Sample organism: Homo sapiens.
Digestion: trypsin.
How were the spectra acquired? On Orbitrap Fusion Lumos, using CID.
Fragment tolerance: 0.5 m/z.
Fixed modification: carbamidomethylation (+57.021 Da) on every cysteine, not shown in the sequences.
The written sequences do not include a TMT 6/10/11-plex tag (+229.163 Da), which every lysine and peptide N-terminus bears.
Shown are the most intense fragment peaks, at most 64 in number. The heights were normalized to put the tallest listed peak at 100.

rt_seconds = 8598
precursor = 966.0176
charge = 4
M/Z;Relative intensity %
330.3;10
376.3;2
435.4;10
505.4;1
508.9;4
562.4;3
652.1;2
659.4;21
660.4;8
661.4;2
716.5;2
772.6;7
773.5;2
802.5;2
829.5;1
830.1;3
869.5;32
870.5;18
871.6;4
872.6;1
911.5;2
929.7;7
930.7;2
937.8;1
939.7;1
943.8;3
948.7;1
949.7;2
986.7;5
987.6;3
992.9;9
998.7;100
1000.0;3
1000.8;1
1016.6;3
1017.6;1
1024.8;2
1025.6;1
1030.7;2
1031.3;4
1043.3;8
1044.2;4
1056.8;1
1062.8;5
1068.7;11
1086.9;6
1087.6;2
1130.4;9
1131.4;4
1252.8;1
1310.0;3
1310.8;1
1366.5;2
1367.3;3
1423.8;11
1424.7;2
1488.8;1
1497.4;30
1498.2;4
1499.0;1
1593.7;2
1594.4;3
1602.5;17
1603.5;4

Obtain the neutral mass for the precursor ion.
Applying (m/z − 1.00728) × 4 yields 3860.041 Da.

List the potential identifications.
* RLETEASTGQQLNSLNLSSPFDLNFPLPGEK (very strong)

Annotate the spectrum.
330.3 y4++; 435.4 y6++; 562.4 y3; 652.1 b10++; 659.4 y4; 660.4 y4 13C; 869.5 y6; 870.5 y6 13C; 911.5 b6-H2O; 986.7 b16++; 998.7 b7-H2O or y7-H2O; 1043.3 b17++; 1086.9 b18++; 1130.4 b19++ or y8; 1310.0 b22++; 1366.5 b23++

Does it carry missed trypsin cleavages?
Count: 1. Location: after R1.